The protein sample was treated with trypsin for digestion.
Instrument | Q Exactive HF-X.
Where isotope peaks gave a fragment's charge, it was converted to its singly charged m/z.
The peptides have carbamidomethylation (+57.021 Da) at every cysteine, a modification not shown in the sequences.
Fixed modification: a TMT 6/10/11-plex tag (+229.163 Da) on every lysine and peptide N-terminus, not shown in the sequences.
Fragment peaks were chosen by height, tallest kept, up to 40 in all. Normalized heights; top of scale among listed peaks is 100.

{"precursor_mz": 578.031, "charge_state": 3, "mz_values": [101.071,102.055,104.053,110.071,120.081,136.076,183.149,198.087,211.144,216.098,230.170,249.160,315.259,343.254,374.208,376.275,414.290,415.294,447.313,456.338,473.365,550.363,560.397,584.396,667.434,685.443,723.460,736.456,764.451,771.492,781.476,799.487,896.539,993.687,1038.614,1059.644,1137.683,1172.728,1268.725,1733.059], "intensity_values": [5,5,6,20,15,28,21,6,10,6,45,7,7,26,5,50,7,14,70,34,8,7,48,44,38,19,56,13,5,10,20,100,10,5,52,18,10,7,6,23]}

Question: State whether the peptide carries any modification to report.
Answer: No reportable modification.

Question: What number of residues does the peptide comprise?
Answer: It contains 11 residues.

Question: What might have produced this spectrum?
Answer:
1. LLQTNPLYLAK (0.99)

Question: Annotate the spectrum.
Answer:
376.275,y1
447.313,y2
560.397,y3
723.460,y4
343.254,b1
456.338,b2
584.396,b3
685.443,b4
799.487,b5
896.539,b6
667.434,b4-H2O
781.476,b5-H2O
315.259,a1
771.492,a5
183.149,PL-CO internal
198.087,TN-H2O internal
211.144,PL internal
216.098,TN internal
374.208,PLY internal
101.071,imm. Q
136.076,imm. Y
230.170,intact tag

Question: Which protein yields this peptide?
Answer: Ras GTPase-activating-like protein IQGAP2 (IQGAP2, Q13576), residues 891 to 901.